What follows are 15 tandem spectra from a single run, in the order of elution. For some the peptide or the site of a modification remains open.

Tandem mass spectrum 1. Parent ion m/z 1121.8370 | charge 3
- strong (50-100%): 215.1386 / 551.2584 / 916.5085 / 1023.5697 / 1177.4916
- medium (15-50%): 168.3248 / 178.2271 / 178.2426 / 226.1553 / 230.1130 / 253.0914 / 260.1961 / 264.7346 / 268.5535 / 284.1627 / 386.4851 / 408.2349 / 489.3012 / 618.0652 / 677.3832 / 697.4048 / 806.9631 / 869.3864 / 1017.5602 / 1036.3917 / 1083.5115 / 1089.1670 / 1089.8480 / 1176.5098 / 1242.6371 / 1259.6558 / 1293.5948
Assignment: LANHDEGS[+79.9663]DDEEEETPKKQNTPAASTTQLK - 0.80 or LANHDEGSDDEEEET[+79.9663]PKKQNTPAASTTQLK - 0.10
Assignments, taking the likeliest candidate: {"y2+": 260.20, "y4+": 489.30, "y6+": 677.38, "y9+": 916.51, "y10+": 1017.56, "y12+": 1259.66, "y15++": 806.96, "b5+": 551.26, "y12-NH3+": 1242.64, "y24-H3PO4++": 1293.59, "b10-H3PO4+": 1036.39, "p-H3PO4+++": 1089.17, "AAS internal": 230.11}

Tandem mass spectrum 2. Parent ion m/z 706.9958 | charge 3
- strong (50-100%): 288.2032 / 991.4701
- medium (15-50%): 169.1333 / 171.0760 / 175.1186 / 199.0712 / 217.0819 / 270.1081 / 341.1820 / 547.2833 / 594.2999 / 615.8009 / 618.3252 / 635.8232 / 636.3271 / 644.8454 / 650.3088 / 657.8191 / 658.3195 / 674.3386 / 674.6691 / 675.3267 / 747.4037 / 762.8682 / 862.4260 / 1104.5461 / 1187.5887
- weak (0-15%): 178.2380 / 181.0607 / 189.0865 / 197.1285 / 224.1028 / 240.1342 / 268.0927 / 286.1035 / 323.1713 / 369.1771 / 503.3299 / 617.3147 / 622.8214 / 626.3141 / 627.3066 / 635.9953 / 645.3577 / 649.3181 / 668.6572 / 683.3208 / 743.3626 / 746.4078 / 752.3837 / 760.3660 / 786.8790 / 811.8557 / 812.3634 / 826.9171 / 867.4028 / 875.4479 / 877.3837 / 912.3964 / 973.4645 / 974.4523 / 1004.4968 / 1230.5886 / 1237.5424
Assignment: DGPVKPQS[+79.9663]PEEEKAGSDLR - 0.99
Assignments: {"y1+": 175.12, "y2+": 288.20, "y5+": 547.28, "y6+": 618.33, "y7+": 746.41, "y8+": 875.45, "y9+": 1004.50, "y11+": 1230.59, "y11++": 615.80, "y14++": 811.86, "b3+": 270.11, "b4+": 369.18, "y12-H3PO4++": 650.31, "y14-H3PO4++": 762.87, "y15-H3PO4++": 826.92, "b5-H2O++": 240.13, "b17-H3PO4++": 867.40, "a4+": 341.18, "p-H3PO4+++": 674.34, "p-H3PO4+++ M+1": 674.67, "y14++ M+1": 812.36}

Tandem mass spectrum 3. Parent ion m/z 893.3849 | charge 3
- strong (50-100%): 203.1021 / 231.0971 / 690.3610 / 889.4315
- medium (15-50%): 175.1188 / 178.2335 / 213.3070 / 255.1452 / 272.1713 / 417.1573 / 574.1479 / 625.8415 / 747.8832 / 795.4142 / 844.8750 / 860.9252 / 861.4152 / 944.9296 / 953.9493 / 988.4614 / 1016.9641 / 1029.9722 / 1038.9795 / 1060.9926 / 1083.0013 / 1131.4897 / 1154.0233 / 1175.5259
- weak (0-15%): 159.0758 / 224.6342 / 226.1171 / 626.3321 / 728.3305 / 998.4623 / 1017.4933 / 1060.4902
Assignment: TEADSTS[+79.9663]EGPEDEAQRGQSTHLPR - 0.95
Assignments: {"y1+": 175.12, "y2+": 272.17, "y11++": 625.84, "y12++": 690.36, "y15++": 860.93, "y16++": 889.43, "y17++": 953.95, "y20++": 1131.49, "b2+": 231.10, "b4+": 417.16, "y2-NH3+": 255.15, "y18-H3PO4++": 988.46, "y19-H3PO4++": 1038.98, "y22-H3PO4++": 1175.53, "a2+": 203.10}

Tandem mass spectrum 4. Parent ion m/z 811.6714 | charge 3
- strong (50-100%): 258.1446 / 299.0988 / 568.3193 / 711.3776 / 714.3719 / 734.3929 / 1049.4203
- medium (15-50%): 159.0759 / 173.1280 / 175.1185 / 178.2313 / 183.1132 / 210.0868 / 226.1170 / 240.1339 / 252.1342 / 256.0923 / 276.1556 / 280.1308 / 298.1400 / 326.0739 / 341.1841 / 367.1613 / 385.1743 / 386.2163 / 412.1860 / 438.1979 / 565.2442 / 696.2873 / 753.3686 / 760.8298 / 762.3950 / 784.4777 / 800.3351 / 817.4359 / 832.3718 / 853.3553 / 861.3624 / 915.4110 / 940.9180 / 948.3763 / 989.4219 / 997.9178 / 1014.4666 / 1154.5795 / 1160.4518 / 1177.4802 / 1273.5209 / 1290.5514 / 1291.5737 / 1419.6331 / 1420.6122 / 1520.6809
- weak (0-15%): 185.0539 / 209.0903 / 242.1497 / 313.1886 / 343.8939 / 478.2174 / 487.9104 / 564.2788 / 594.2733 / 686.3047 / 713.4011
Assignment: ASS[+79.9663]IDSASNTELQTHDMSSDEK - 0.70 or AS[+79.9663]SIDSASNTELQTHDMSSDEK - 0.20
Assignments, taking the likeliest candidate: {"y2+": 276.16, "y4+": 478.22, "y5+": 565.24, "y6+": 696.29, "y8+": 948.38, "y9+": 1049.42, "y10+": 1177.48, "y11+": 1290.55, "y12+": 1419.63, "y13+": 1520.68, "y13++": 760.83, "y15++": 861.36, "y18++": 997.92, "b2+": 159.08, "b3+": 326.07, "y2-H2O+": 258.14, "y10-NH3+": 1160.45, "y11-NH3+": 1273.52, "y18-NH3++": 989.42, "b4-H3PO4+": 341.18}

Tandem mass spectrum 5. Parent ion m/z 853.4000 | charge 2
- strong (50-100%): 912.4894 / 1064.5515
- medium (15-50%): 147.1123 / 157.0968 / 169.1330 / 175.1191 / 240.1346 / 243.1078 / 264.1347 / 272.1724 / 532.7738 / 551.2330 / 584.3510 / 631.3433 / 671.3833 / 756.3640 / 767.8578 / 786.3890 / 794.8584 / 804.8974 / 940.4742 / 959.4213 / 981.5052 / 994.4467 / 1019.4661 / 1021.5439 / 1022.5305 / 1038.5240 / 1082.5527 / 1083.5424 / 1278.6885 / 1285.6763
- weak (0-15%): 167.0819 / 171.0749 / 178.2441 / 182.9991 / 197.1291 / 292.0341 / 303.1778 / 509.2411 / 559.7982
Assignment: QNSPVTS[+79.9663]PGSSPLAQR - 0.98
Assignments: {"y1+": 175.12, "y2+": 303.18, "y5+": 584.35, "y6+": 671.38, "y9+": 912.49, "b2+": 243.11, "y10-H3PO4+": 981.51, "y11-H3PO4+": 1082.55, "y13-H3PO4+": 1278.69}

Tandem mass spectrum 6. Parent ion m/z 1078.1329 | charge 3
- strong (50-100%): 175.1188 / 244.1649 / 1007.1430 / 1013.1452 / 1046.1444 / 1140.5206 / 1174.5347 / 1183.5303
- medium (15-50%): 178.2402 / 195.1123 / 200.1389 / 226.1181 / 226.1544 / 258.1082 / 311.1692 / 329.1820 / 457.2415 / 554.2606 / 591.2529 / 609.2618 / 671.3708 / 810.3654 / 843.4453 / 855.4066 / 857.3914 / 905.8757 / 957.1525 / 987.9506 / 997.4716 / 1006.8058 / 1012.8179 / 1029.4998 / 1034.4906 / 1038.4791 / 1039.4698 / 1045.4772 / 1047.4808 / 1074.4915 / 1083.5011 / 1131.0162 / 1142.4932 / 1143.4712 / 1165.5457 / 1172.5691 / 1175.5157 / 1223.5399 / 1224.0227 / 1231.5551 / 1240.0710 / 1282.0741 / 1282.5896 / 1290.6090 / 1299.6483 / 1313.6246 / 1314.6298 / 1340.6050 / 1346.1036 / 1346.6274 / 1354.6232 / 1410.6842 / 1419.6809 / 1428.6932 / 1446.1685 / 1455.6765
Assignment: KAEGATLSNATGAVESTSQAGDRGS[+79.9663]VS[+79.9663]SYDR - 0.10 or KAEGATLSNATGAVESTSQAGDRGS[+79.9663]VSS[+79.9663]YDR - 0.10 or KAEGATLSNATGAVESTS[+79.9663]QAGDRGSVS[+79.9663]SYDR - 0.05 or KAEGATLSNATGAVES[+79.9663]TSQAGDRGSVS[+79.9663]SYDR - 0.05 or something unlisted - 0.70
Assignments, taking the likeliest candidate: {"y1+": 175.12, "b2+": 200.14, "b3+": 329.18, "b5+": 457.24, "b7+": 671.37, "y5-H3PO4+": 609.26, "b3-H2O+": 311.17, "p-H3PO4+++": 1045.48}

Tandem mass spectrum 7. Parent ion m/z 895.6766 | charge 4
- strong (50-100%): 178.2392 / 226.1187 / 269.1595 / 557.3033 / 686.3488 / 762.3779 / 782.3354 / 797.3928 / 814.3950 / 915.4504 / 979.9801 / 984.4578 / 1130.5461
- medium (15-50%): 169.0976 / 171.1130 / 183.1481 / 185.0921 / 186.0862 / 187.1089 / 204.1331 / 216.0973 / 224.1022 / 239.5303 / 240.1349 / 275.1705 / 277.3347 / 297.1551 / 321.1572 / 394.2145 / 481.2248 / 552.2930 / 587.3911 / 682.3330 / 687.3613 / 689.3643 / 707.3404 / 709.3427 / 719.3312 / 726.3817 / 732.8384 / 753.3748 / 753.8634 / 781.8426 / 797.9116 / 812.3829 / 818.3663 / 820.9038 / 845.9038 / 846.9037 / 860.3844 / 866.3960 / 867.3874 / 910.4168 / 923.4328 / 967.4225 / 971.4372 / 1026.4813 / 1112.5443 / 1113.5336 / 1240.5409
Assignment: AGPAWMVTRS[+79.9663]EGHEEKPLPPAQSQTQEGGPAAGK - 0.55 or AGPAWMVT[+79.9663]RSEGHEEKPLPPAQSQTQEGGPAAGK - 0.35
Assignments, taking the likeliest candidate: {"y2+": 204.13, "y3+": 275.17, "y7+": 557.30, "y8+": 686.35, "y10+": 915.45, "y12+": 1130.55, "y16++": 762.38, "b3+": 226.12, "b4+": 297.16, "b8+": 814.40, "y2-NH3+": 187.11, "y11-NH3+": 1026.48, "y12-H2O+": 1112.54, "y12-NH3+": 1113.53, "y16-H2O++": 753.37, "y16-NH3++": 753.86, "b17-H3PO4++": 923.43, "b18-H3PO4++": 979.98, "a4+": 269.16, "PA internal": 169.10, "QS internal": 216.10, "PAA internal": 240.13}

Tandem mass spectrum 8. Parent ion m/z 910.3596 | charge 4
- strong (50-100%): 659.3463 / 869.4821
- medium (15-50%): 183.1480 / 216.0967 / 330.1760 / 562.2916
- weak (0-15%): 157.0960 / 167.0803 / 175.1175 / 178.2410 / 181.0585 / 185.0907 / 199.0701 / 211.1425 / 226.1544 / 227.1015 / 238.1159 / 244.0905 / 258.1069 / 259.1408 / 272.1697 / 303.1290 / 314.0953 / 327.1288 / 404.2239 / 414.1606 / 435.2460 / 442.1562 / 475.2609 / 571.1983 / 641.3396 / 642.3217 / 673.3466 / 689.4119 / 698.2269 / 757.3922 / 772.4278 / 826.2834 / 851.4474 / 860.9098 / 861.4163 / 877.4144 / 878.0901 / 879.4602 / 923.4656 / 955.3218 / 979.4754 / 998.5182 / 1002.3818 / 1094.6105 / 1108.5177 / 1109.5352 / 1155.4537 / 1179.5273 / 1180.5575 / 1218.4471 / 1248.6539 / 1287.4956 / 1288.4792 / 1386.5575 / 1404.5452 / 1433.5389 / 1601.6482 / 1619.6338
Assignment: SQSELDDQHDYDSVAS[+79.9663]DEDT[+79.9663]DQEPLPSAGATR - 0.60 or SQSELDDQHDYDS[+79.9663]VAS[+79.9663]DEDTDQEPLPSAGATR - 0.15 or SQSELDDQHDYDS[+79.9663]VASDEDT[+79.9663]DQEPLPSAGATR - 0.10
Assignments, taking the likeliest candidate: {"y1+": 175.12, "y4+": 404.22, "y5+": 475.26, "y6+": 562.29, "y7+": 659.35, "y7++": 330.18, "y8+": 772.43, "y9+": 869.48, "y9++": 435.25, "y10+": 998.52, "b2+": 216.10, "b3+": 303.13, "b10+": 1155.45, "b12+": 1433.54, "b14+": 1619.63, "y2-NH3+": 259.14, "y7-H2O+": 641.34, "y7-NH3+": 642.32, "b2-NH3+": 199.07, "b4-H2O+": 414.16, "b18-H3PO4++": 1002.38, "PS-CO internal": 157.10, "PS-H2O internal": 167.08, "PL-CO internal": 183.15, "PS internal": 185.09, "PL internal": 211.14, "EP internal": 227.10, "DQ internal": 244.09, "QE internal": 258.11}

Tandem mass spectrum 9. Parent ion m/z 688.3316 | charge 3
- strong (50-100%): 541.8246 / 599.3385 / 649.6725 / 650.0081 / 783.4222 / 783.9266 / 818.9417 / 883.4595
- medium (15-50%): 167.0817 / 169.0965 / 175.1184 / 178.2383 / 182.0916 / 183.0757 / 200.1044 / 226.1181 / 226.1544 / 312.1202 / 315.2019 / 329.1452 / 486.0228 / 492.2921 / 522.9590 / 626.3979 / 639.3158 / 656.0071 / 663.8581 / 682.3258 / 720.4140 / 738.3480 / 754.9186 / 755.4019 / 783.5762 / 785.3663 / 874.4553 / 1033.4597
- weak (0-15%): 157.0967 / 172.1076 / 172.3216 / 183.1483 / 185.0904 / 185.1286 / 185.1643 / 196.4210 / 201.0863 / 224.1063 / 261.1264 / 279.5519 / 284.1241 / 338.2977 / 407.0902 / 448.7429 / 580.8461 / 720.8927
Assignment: QAEAGS[+79.9663]LEDVGSGRPQLLR - 0.90
Assignments: {"y1+": 175.12, "y5+": 626.40, "y9++": 492.29, "y10++": 541.82, "y11++": 599.34, "y12++": 663.86, "b2+": 200.10, "b3+": 329.15, "y14-H3PO4++": 754.92, "y15-H3PO4++": 783.42, "y16-H3PO4++": 818.94, "y17-H3PO4++": 883.46, "b2-H2O+": 182.09, "b2-NH3+": 183.08, "b3-NH3+": 312.12, "b7-H3PO4+": 639.32, "a2+": 172.11, "p-H2O+++": 682.33, "VG internal": 157.10, "AE internal": 201.09, "PQ internal": 226.12, "y15-H3PO4++ M+1": 783.93}

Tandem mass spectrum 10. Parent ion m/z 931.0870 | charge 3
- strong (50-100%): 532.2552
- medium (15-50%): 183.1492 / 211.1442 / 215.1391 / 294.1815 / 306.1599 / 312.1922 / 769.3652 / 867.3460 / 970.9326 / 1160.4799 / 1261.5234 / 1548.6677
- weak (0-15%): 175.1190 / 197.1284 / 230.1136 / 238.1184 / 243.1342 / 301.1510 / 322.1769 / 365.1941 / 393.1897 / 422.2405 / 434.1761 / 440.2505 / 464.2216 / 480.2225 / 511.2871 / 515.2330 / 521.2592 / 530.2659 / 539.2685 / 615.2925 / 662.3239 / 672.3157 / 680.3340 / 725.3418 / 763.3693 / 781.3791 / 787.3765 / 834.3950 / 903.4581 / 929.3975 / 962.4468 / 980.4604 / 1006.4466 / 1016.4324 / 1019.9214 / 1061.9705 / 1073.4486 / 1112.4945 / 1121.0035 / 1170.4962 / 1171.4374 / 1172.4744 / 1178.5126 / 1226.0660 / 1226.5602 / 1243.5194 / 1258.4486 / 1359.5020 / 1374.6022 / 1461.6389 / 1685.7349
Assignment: ELPLTQAPSAHSSITSGSC[+57.0215]PGT[+79.9663]PEMR - 0.99
Assignments: {"y1+": 175.12, "y2+": 306.16, "y4+": 532.26, "y7+": 867.35, "y7++": 434.18, "y10+": 1171.44, "y12+": 1359.50, "y19++": 1019.92, "b2+": 243.13, "y4-NH3+": 515.23, "y5-H3PO4+": 615.29, "y6-H3PO4+": 672.32, "y7-H3PO4+": 769.37, "y8-H3PO4+": 929.40, "y9-H3PO4+": 1016.43, "y10-H3PO4+": 1073.45, "y11-H3PO4+": 1160.48, "y12-H3PO4+": 1261.52, "y14-H3PO4+": 1461.64, "y15-H3PO4+": 1548.67, "y16-H3PO4+": 1685.73, "y19-H3PO4++": 970.93, "y20-H3PO4++": 1006.45, "y22-H3PO4++": 1121.00, "y24-H3PO4++": 1226.07, "b3-H2O+": 322.18, "a2+": 215.14, "a3+": 312.19, "LP-CO internal": 183.15, "LP internal": 211.14, "TQ internal": 230.11, "TQA internal": 301.15, "PSAH internal": 393.19, "PLTQ internal": 440.25, "PSAHS internal": 480.22, "PLTQA internal": 511.29, "y24-H3PO4++ M+1": 1226.56}

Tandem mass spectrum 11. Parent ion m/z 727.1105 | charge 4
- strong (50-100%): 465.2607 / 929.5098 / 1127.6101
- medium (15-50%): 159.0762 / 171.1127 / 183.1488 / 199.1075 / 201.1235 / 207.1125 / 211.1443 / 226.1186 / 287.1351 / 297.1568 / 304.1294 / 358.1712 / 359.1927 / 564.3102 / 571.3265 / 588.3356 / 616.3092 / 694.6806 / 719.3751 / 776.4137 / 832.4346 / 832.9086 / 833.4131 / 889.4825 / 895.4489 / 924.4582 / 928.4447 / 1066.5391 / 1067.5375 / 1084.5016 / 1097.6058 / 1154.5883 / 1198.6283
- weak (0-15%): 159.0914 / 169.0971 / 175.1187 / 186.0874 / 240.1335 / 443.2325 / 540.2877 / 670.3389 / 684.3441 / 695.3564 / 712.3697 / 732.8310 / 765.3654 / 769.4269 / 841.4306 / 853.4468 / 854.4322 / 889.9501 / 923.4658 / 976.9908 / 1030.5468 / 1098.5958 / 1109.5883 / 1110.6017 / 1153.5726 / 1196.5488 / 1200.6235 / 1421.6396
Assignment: TGQAGSLSGSPKPFS[+79.9663]PQAPTPIMTKPDK - 0.35 or TGQAGSLSGS[+79.9663]PKPFSPQAPTPIMTKPDK - 0.25 or TGQAGSLS[+79.9663]GSPKPFSPQAPTPIMTKPDK - 0.15 or TGQAGS[+79.9663]LSGSPKPFSPQAPTPIMTKPDK - 0.15
Assignments, taking the likeliest candidate: {"y3+": 359.19, "y5+": 588.34, "y6+": 719.38, "y8+": 929.51, "y8++": 465.26, "y10+": 1127.61, "y10++": 564.31, "b2+": 159.08, "b3+": 287.14, "b4+": 358.17, "b15-H2O++": 732.83, "PQA internal": 297.16, "TPIM internal": 443.23, "PTPIM internal": 540.29, "PIMTK internal": 571.33}

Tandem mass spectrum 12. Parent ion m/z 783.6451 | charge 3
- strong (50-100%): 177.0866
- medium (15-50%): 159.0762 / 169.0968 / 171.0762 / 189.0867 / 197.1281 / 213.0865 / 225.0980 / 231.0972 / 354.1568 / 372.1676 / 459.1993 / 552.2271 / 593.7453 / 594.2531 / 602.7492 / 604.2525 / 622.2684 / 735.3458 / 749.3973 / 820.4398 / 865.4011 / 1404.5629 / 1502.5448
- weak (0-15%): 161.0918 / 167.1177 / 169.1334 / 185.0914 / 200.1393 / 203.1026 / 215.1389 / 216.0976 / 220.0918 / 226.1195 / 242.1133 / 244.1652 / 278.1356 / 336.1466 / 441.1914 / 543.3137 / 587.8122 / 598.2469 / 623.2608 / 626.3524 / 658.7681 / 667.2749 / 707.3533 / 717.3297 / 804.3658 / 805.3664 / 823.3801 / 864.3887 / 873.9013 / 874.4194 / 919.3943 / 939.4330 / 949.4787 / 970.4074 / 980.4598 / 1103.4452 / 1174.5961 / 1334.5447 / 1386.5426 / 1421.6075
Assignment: FSHSYLS[+79.9663]DS[+79.9663]DTEAKLTETSA - 0.60 or FSHSYLS[+79.9663]DSDT[+79.9663]EAKLTETSA - 0.25 or FSHSYLSDS[+79.9663]DT[+79.9663]EAKLTETSA - 0.15
Assignments, taking the likeliest candidate: {"y2+": 177.09, "y3+": 278.14, "y7+": 749.40, "y8+": 820.44, "y9+": 949.48, "b3+": 372.17, "b4+": 459.20, "b5+": 622.27, "b6+": 735.35, "y2-H2O+": 159.08, "b3-H2O+": 354.16, "b4-H2O+": 441.19, "b5-H2O+": 604.25, "b6-H2O+": 717.33, "b7-H3PO4+": 804.37, "b8-H3PO4+": 919.39, "b13-H3PO4+": 1502.54, "a6+": 707.35, "b7-H3PO4+ M+1": 805.37}

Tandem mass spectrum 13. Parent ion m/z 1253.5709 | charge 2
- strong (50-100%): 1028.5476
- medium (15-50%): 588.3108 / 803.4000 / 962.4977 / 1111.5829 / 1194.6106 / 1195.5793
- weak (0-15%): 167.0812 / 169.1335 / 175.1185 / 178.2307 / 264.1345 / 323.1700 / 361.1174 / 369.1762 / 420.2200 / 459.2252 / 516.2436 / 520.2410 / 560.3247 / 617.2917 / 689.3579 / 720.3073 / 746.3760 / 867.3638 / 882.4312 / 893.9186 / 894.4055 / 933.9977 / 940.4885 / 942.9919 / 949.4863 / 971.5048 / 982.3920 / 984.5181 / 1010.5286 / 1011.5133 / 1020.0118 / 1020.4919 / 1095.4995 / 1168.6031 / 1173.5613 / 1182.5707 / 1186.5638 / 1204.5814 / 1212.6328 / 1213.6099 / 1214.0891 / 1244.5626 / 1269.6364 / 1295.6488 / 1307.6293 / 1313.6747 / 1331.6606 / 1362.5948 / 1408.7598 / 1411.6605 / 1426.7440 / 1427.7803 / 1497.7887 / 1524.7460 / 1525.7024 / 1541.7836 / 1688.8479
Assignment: GMYDGPVFDLTTT[+79.9663]PKGGTPAGSTR - 0.98
Assignments: {"y1+": 175.12, "y4+": 420.22, "y6+": 588.31, "y7+": 689.36, "y8+": 746.38, "y9+": 803.40, "y11+": 1028.55, "y14+": 1411.66, "y15+": 1524.75, "y17++": 893.92, "y20++": 1020.49, "b7+": 720.31, "b8+": 867.36, "b9+": 982.39, "b10+": 1095.50, "y11-H2O+": 1010.53, "y11-NH3+": 1011.51, "y12-H3PO4+": 1111.58, "y13-H3PO4+": 1212.63, "y14-H3PO4+": 1313.67, "y15-H3PO4+": 1426.74, "y16-H3PO4+": 1541.78, "y17-H3PO4+": 1688.85, "y19-H3PO4++": 942.99, "y20-H3PO4++": 971.50, "p-H3PO4++": 1204.58, "p-H2O++": 1244.56, "DGPV internal": 369.18, "PVFD internal": 459.23}

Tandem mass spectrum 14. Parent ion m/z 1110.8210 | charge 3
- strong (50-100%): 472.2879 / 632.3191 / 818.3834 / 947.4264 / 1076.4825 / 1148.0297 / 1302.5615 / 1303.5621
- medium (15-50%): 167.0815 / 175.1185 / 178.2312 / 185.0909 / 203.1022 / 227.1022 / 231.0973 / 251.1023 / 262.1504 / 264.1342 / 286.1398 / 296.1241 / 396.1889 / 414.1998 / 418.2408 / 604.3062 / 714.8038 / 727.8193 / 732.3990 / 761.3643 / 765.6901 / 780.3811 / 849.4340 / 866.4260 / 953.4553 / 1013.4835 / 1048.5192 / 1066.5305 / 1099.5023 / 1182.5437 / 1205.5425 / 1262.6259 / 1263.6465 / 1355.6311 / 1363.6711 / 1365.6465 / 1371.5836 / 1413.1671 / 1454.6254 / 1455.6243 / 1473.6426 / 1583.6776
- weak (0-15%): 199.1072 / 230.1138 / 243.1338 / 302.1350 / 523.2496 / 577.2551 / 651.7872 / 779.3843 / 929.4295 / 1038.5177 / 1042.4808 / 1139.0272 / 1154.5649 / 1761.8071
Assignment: KISSESFSSLSSDYLETS[+79.9663]PEEEGEC[+57.0215]PLSR - 0.85 or something unlisted - 0.15
Assignments: {"y1+": 175.12, "y2+": 262.15, "y4+": 472.29, "y6+": 761.36, "y7+": 818.38, "y8+": 947.43, "y11+": 1302.56, "y11++": 651.79, "b6+": 632.32, "b7+": 779.38, "b8+": 866.43, "b9+": 953.46, "b10+": 1066.53, "b13+": 1355.63, "y12-H3PO4+": 1371.58, "b10-H2O+": 1048.52, "PE-CO internal": 199.11, "ET-CO internal": 203.10, "PE internal": 227.10, "ET internal": 231.10, "LE internal": 243.13, "y11+ M+1": 1303.56}

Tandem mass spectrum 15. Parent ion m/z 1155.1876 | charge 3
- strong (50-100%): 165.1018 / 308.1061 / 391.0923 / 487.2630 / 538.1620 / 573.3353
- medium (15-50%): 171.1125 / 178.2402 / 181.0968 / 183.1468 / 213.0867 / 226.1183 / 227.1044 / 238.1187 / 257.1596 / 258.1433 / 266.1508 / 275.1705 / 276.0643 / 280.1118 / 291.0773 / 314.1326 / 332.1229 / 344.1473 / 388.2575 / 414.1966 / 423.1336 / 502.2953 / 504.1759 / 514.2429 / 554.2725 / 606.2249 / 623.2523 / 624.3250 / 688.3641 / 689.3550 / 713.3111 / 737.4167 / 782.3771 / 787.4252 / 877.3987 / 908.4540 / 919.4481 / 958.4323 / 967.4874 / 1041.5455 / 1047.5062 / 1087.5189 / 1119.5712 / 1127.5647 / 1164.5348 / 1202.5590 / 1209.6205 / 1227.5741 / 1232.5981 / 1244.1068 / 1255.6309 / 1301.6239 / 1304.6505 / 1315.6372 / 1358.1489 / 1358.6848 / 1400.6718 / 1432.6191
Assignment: FC[+57.0215]DDILDSYFRPGPGGVS[+79.9663]PAGQEMVDANLQK - 0.95
Assignments: {"y2+": 275.17, "y3+": 388.26, "y4+": 502.30, "y5+": 573.34, "y6+": 688.36, "y7+": 787.43, "y9+": 1047.51, "y11+": 1232.60, "y13+": 1400.67, "b2+": 308.11, "b3+": 423.13, "b4+": 538.16, "b11+": 1432.62, "y2-H2O+": 257.16, "y2-NH3+": 258.14, "y20-H3PO4++": 967.49, "y24-H3PO4++": 1244.11, "y25-H3PO4++": 1301.62, "y26-H3PO4++": 1358.15, "a2+": 280.11, "PAG internal": 226.12, "DDI internal": 344.15, "C[+57.0215]DD internal": 391.09, "DANL internal": 414.20, "C[+57.0215]DDI internal": 504.18, "SYFR internal": 554.27}

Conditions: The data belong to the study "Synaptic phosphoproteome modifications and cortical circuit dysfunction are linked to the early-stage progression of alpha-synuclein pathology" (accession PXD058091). Sample organism: Mus musculus. Mice were injected in the cortex or striatum with mouse alpha-synuclein preformed fibrils (PFFs) or monomeric alpha-synuclein as control to model early synucleinopathy. Phosphoproteomics of sensorimotor cortex homogenates 3 months post-injection compares PFF- versus monomer-injected animals for each injection site. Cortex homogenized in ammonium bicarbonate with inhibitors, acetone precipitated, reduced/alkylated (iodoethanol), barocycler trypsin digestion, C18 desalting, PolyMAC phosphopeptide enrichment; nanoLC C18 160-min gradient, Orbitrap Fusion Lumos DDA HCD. Experimental condition: strain: C57; material: sensorimotor cortex homogenate; treatment: alpha-synuclein preformed fibrils; time: 3 months post-injection; extract: phosphopeptide enrichment (PolyMAC). The proteins had been digested by trypsin. The spectra come from Orbitrap Fusion Lumos, and fragmentation was by HCD.